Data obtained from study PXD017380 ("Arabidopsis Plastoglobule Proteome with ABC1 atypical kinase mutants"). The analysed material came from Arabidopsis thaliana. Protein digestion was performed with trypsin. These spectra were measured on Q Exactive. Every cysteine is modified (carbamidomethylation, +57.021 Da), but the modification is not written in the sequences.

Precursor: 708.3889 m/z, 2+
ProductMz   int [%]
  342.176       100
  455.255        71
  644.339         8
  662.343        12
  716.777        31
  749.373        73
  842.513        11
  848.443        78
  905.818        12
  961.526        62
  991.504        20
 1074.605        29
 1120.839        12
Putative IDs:
- LNNLLETMKPSR	0.70
Neutral mass: 1414.763 Da
Marked peaks: 848.443 y7; 961.526 y8; 1074.605 y9; 342.176 b3; 455.255 b4